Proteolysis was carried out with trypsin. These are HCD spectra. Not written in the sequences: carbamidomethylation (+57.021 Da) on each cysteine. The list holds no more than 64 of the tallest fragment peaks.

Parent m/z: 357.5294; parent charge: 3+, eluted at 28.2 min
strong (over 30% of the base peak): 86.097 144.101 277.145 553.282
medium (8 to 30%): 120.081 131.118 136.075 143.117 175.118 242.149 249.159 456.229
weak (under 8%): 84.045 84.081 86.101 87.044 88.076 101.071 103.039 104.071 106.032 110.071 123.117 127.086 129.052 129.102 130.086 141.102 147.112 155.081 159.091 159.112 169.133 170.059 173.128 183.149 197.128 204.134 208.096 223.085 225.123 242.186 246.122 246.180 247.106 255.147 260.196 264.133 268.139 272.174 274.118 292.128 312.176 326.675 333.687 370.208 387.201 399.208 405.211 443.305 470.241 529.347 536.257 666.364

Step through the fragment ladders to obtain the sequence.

The 3+ precursor at m/z 357.5294 corresponds to a neutral mass of 1069.566 Da.

y series (read from the C-terminus; start 19.018, water plus a proton):
y1 175.118: +156.100 = R
y2 312.176: +137.058 = H
y3 399.208: +87.032 = S
y4 456.229: +57.021 = G
y5 553.282: +97.053 = P
y6 666.364: +113.082 = L/I
Subtract the last y ion from the whole peptide (MH+): 404.21 = a gap, left open

From the N-terminus, the b series, with one proton (1.007) as its origin:
b2 242.149: +241.142 = maybe L/I + Q; order not shown
b3 405.211: +163.062 = Y

Result: [gap 241.142]YLPGSHR, incomplete where a mass is shown. Each L may be isoleucine.

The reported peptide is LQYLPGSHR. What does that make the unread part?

LQ weighs 241.143, for the gap of 241.142.
The whole peptide comes to 1069.567 Da, against 1069.566 measured.

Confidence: 0.99
Peak labels: 84.045 (imm Q-NH3), 86.097 (imm L/I), 101.071 (imm Q), 110.071 (imm H), 127.086 (internal PG-CO), 136.075 (imm Y), 155.081 (internal PG), 175.118 (y1), 225.123 (b2-NH3), 242.149 (b2), 264.133 (internal QY-CO), 268.139 (y5-H2O++), 277.145 (y5++), 292.128 (internal QY), 312.176 (y2), 333.687 (y6++), 387.201 (b3-H2O), 399.208 (y3), 405.211 (b3), 456.229 (y4), 470.241 (y8-H2O++), 536.257 (y5-NH3), 553.282 (y5), 666.364 (y6)